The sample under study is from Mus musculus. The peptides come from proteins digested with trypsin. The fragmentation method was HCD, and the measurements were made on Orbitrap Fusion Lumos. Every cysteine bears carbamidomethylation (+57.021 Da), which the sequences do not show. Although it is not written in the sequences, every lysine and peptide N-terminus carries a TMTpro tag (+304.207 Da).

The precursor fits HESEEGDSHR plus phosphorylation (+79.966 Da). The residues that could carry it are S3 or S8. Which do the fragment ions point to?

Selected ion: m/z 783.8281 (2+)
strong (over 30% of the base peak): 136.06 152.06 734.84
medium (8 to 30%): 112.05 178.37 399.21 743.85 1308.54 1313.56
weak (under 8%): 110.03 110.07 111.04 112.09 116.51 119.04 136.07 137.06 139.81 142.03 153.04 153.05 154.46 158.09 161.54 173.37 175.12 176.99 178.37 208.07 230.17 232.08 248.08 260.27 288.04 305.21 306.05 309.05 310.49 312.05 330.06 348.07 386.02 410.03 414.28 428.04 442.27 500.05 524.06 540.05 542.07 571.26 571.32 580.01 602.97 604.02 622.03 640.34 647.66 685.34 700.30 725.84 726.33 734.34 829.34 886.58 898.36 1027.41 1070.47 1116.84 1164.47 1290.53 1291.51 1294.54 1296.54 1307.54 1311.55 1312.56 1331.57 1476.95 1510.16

What is seen for y3 at 399.21, y5 at 571.26 and y6 at 700.30 fits S3 and does not fit S8. It sits on S3: HES[Phospho]EEGDSHR.

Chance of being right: 99%
Fragment matches:
H immonium: 110.07
R-NH3 immonium: 112.09
y1-NH3: 158.09
y1: 175.12
cleaved tag: 305.21
y3: 399.21
a1: 414.28
b1: 442.27
y5: 571.26
b2: 571.32
b3-H3PO4: 640.34
y6: 700.30
p-H3PO4++: 734.84
y7: 829.34
y8-H3PO4: 898.36
y9-H3PO4: 1027.41
b7-H3PO4: 1070.47